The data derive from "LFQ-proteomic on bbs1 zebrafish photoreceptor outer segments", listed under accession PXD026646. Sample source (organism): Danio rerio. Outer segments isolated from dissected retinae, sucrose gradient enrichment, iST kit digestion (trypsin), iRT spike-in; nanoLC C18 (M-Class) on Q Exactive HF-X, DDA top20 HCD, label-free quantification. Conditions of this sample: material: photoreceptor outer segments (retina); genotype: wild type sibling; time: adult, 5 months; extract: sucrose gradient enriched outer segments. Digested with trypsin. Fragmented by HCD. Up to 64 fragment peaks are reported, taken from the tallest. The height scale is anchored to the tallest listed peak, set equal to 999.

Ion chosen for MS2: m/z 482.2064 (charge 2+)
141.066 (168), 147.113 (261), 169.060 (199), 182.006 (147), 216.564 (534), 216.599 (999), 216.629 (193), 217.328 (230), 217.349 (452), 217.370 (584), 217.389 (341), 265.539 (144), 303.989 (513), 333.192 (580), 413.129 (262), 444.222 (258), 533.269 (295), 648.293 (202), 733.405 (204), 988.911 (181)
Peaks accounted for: y1 +K (147.11); y2 +W (333.19); y4 +AE (533.27); y5 +D (648.29); y3-H2O (444.22); b2-H2O (169.06); b4-H2O (413.13)
Peptide: EGEDAEWK (prob. 99%)
PTMs: none | Precursor error: +0.1 ppm | Share of listed intensity explained: 30% | Bonds covered: 4 of 7 | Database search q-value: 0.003 | Protein's organism: Danio rerio | Measured neutral mass: 962.398 Da | Order not fixed by the main ion series: E1-E3, A5-E6